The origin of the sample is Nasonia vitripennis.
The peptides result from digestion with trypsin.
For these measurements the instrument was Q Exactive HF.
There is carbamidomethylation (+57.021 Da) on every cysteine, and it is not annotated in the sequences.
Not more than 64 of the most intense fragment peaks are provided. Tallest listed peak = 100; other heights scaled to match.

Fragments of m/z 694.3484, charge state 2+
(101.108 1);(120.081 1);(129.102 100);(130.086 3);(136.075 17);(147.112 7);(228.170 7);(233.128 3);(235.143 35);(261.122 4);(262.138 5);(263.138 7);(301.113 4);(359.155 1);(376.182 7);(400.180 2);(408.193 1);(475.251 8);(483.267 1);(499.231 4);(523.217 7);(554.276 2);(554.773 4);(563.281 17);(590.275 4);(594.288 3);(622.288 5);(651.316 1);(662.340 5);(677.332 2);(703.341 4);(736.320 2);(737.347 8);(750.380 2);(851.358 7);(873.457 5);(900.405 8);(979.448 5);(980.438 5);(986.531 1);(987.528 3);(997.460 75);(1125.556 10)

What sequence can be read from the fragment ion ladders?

Neutral precursor mass: 1386.682 Da, from m/z 694.3484 at charge 2+.

y ions in order from the C-terminus, measured from water plus a proton (19.018):
y1 147.112: +128.094 = K
y2 262.138: +115.026 = D
y3 376.182: +114.044 = N
y4 475.251: +99.069 = V
y5 590.275: +115.024 = D
y6 737.347: +147.072 = F
y7 900.405: +163.058 = Y
y8 997.460: +97.055 = P
y9 1125.556: +128.096 = K
Gap between the last y ion and the whole peptide (MH+): 262.13 = a gap that could be V + Y

What the steps support is [262.13 Da]KPYFDVNDK; they leave the rest open.

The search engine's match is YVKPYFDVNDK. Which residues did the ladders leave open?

YV accounts for the 262.13 gap (calc. 262.132).
The peptide's calculated mass is 1386.682 Da.

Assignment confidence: 99%
Peak labels: y1-H2O (129.102), y8 (997.460), a2 (235.143), y9^2 (563.281), imm. Y (136.075), y9 (1125.556), y4 (475.251), y7 (900.405), y6 (737.347), y3 (376.182), internal-PYFD (523.217), y1 (147.112), internal-VK (228.170), b2 (263.138), y2 (262.138), y8-H2O (979.448), internal-PYFDV (622.288), y8-NH3 (980.438), y8^2 (499.231), b9-H2O^2 (554.773), internal-PY (261.122), y5 (590.275), y1-NH3 (130.086), internal-PY-CO (233.128), y9-H2O^2 (554.276), y3-NH3 (359.155), internal-PYF (408.193), imm. F (120.081), imm. K (101.108)
Likely interfering peptide: DGQVIGIGAGQQSR/2 at m/z 693.36, with b3 (301.113), b4 (400.180), y7 (703.341), y9 (873.457), y10 (986.531)